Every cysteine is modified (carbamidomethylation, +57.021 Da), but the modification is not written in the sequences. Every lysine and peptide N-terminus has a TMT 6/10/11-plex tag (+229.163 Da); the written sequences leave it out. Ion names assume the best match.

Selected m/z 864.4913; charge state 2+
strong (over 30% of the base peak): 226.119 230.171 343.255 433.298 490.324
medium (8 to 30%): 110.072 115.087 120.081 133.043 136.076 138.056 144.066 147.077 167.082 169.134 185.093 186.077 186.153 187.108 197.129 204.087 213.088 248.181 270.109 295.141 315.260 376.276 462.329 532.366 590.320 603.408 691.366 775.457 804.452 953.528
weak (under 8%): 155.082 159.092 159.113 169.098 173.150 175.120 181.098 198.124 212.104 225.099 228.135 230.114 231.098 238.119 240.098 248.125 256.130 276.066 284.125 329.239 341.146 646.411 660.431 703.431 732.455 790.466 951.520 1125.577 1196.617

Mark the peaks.
y1 (376.28) | y2 (433.30) | y3 (532.37) | y4 (646.41) | y5 (703.43) | y6 (790.47) | y7 (953.53) | y9 (1125.58) | b1 (343.26) | b2 (490.32) | b3 (603.41) | b4 (660.43) | b5 (775.46) | b9 (1196.62) | a1 (315.26) | a2 (462.33) | imm. F (120.08) | imm. Y (136.08) | cleaved tag (230.17)

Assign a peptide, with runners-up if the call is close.
LFLGN(deam)YSGNVGK (prob. 99%)

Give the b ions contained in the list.
b1, b2, b3, b4, b5 and b9.